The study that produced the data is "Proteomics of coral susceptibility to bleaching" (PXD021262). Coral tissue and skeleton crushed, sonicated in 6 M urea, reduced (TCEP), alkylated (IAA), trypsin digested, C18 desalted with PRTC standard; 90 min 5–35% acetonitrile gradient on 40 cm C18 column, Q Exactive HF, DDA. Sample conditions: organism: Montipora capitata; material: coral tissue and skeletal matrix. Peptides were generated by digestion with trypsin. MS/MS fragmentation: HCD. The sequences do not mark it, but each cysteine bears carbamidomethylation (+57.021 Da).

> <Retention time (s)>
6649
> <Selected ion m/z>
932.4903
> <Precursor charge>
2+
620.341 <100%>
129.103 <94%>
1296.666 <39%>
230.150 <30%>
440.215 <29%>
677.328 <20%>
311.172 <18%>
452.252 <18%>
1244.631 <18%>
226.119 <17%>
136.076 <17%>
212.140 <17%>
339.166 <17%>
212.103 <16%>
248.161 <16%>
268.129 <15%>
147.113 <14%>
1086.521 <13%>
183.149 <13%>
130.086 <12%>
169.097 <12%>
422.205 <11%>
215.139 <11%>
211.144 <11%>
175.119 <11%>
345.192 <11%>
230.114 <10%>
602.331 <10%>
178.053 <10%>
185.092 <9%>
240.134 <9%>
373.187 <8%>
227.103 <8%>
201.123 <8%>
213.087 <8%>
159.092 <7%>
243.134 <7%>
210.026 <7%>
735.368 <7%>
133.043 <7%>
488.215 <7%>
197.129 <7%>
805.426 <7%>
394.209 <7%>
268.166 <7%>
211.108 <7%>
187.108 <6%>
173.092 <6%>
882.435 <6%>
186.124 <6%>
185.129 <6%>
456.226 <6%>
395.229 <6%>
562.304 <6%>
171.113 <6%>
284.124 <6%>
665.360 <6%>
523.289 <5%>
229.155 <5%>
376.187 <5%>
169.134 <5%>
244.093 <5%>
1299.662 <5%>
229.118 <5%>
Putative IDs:
#1 [Gln->pyro-Glu]-QVGATKPLGFFDPAGFTK 99%
Chemical formula: C89H130N20O24 | Theoretical neutral mass: 1862.9567 Da | Backbone bonds with an ion: 15 of 17 | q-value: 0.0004 | Observed mass: 1862.966 Da
Identified fragments: 620.34 y6+, 129.10 y1-H2O+, 1296.67 y12+, 230.15 y2-H2O+, 440.22 b5+, 677.33 PLGFFD internal, 311.17 a4+, 452.25 y4+, 1244.63 b12+, 226.12 PAG internal, 339.17 b4+, 212.10 GAT-H2O internal, 248.16 y2+, 268.13 b3+, 147.11 y1+, 1086.52 y10+, 183.15 PL-CO internal, 130.09 y1-NH3+, 169.10 PA internal, 422.21 b5-H2O+, 211.14 PL internal, 230.11 GAT internal, 602.33 y6-H2O+, 185.09 DP-CO internal, 240.13 a3+, 373.19 PAGF internal, 213.09 DP internal, 735.37 y7+, 268.17 PLG internal, 211.11 b2+, 173.09 AT internal, 882.44 y8+, 395.23 y3+, 562.30 PLGFF internal, 171.11 LG internal, 284.12 DPA internal, 665.36 b7+, 523.29 y5+